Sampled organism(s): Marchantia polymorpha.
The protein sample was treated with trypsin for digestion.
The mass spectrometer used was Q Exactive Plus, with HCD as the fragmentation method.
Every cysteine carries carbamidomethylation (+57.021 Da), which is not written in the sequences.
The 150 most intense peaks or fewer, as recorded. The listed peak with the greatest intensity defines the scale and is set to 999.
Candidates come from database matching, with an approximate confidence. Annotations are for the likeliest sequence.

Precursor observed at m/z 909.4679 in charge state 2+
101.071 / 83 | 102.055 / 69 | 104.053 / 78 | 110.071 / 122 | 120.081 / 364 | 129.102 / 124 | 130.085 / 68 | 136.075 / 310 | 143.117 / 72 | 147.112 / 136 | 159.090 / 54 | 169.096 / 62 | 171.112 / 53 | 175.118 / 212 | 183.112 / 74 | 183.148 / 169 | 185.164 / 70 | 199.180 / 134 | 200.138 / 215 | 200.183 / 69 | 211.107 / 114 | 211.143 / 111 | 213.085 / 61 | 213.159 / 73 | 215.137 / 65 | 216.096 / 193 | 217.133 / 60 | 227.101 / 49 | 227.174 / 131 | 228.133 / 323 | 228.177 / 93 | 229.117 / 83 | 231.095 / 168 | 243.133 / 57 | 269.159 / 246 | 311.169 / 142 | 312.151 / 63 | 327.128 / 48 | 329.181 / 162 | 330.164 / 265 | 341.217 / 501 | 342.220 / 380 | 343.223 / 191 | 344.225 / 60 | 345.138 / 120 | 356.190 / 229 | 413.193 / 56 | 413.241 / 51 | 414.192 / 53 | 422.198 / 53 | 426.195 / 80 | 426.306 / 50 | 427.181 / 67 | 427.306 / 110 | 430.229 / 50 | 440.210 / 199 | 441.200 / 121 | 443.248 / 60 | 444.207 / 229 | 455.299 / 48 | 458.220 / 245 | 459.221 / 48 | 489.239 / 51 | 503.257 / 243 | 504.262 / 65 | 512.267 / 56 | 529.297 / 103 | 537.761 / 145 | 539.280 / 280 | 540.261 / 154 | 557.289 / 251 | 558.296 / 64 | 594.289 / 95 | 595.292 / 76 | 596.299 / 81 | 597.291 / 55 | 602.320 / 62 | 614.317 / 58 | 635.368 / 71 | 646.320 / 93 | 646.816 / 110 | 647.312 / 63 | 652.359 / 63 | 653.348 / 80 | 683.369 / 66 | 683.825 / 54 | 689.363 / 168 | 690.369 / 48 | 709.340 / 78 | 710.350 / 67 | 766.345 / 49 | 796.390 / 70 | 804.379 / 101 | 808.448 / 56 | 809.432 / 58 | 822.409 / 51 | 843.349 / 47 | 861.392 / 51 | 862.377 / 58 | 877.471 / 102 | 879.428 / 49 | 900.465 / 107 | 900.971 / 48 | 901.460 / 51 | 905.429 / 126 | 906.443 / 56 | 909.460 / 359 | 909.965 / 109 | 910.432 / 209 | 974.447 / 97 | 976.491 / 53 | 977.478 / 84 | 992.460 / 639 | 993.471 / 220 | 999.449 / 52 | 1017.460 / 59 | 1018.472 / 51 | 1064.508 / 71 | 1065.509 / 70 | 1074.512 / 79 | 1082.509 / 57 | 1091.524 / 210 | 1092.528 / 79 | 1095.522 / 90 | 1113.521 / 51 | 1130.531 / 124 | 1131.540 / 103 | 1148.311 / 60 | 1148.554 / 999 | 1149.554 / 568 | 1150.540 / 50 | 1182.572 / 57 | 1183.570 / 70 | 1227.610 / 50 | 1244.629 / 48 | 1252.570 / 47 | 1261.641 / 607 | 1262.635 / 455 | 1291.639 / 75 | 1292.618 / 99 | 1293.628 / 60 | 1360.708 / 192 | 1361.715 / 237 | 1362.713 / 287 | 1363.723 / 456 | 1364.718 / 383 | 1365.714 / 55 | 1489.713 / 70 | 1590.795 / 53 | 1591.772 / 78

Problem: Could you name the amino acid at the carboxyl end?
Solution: Leucine or isoleucine (L/I)

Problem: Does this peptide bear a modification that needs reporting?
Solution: No, none to report.

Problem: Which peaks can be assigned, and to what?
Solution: 102.055 [immonium E]; 110.071 [immonium H]; 120.081 [immonium F]; 143.117 [internal IG-CO]; 171.112 [internal IG]; 185.164 [internal VI-CO]; 200.138 [a2+]; 211.107 [b2-NH3+]; 213.085 [internal TE-H2O]; 213.159 [internal VI]; 216.096 [internal NT]; 228.133 [b2+]; 229.117 [internal EV]; 231.095 [internal TE]; 269.159 [y2+]; 311.169 [b3-H2O+]; 312.151 [b3-NH3+]; 327.128 [internal NTE-H2O]; 329.181 [b3+]; 330.164 [internal TEV]; 345.138 [internal NTE]; 356.190 [y3+]; 430.229 [a4+]; 440.210 [b4-H2O+]; 441.200 [b4-NH3+]; 443.248 [internal TEVI]; 444.207 [y8-H2O++]; 458.220 [b4+]; 459.221 [b4+ iso1]; 503.257 [y4+]; 504.262 [y4+ iso1]; 529.297 [a5+]; 539.280 [b5-H2O+]; 540.261 [b5-NH3+]; 557.289 [b5+]; 558.296 [b5+ iso1]; 602.320 [y5+]; 652.359 [b6-H2O+]; 653.348 [b6-NH3+]; 689.363 [y6+]; 690.369 [y6+ iso1]; 804.379 [y7+]; 808.448 [b8-H2O+]; 809.432 [b8-NH3+]; 900.465 [precursor-H2O++]; 900.971 [precursor-H2O++ iso1]; 905.429 [y8+]; 909.460 [precursor++]; 909.965 [precursor++ iso1]; 974.447 [y9-H2O+]; 992.460 [y9+]; 993.471 [y9+ iso1]; 1091.524 [y10+]; 1092.528 [y10+ iso1]; 1130.531 [y11-H2O+]; 1131.540 [y11-H2O+ iso1]; 1148.554 [y11+]; 1149.554 [y11+ iso1]; 1261.641 [y12+]; 1262.635 [y12+ iso1]; 1360.708 [y13+]; 1361.715 [y13+ iso1]; 1362.713 [y13+ iso2]; 1363.723 [y13+ iso3]; 1489.713 [y14+]; 1590.795 [y15+]

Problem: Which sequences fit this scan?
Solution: LNTEVIGVSTDSVFSHL (confidence 0.99)

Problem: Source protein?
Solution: thioredoxin-dependent peroxiredoxin (Mp_1g11790, A0AAF6AP48), residues 145 to 161; it is shared, with other genes numbering 1.

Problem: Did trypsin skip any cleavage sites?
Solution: No site was missed.